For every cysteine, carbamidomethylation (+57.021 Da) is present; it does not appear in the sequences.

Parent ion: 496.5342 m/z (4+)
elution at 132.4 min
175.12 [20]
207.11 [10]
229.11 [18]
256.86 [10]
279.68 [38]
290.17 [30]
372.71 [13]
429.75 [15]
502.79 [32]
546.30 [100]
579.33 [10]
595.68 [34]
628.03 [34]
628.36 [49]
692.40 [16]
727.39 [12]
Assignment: TPIRPDLVSFIADQVRR [0.90]
Modified residues: none | Calculated monoisotopic mass: 1982.1061 Da | Bonds covered: 7 of 16 | Protein match: Large ribosomal subunit protein uL4 (rpl-4, O02056) | Taxon: Caenorhabditis elegans | Measured neutral mass: 1982.108 Da | Residues whose order the peaks leave open: I3-V8, F10-I11, A12-D13, Q14-R16
Peak labels: 175.12 (y1) | 279.68 (y4++) | 372.71 (y6++) | 502.79 (y8++) | 546.30 (y9++) | 595.68 (y15+++) | 628.03 (y16+++) | 727.39 (y6-NH3) | 579.33 (int PIRPD) | 628.36 (y16+++ 13C)

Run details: Organism(s): Caenorhabditis elegans. Recorded for this sample: material: whole animals, neuronal proteins labelled by TurboID; genotype: pkc-1(nj3) loss of function; pan-neuronal TurboID; time: young adult; extract: streptavidin-enriched proteins, total peptides. Peptides were generated by digestion with trypsin. Measured on Q Exactive HF (HCD).